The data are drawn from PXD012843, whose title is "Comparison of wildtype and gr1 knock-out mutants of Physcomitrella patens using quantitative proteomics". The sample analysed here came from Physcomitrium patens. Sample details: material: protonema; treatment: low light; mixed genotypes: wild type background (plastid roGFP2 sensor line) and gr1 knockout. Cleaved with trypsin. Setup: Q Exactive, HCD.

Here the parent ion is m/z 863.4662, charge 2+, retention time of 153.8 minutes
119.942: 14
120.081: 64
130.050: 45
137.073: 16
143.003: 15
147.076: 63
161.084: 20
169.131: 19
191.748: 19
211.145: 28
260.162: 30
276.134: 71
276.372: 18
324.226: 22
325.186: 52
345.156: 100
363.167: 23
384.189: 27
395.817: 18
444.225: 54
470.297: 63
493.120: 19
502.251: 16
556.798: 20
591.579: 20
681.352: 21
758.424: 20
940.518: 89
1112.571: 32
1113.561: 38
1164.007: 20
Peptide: FQSVPVQPGQTSPLLQ - probable, 90%
Formula: C78H124N20O24 | Calculated monoisotopic mass: 1724.9097 Da | Error: +4.7 ppm | Intensity explained: 68% | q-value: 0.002 | Measured neutral mass: 1724.918 Da | Specificity: one end was not made by the enzyme
Interpreted peaks:
120.08,imm F
130.05,y1-NH3
147.08,y1
211.15,internal PL
260.16,y2
276.13,b2
324.23,internal PLL
325.19,internal PVQ
345.16,b3-H2O
363.17,b3
384.19,internal PGQT
444.23,b4-H2O
470.30,y4
940.52,y9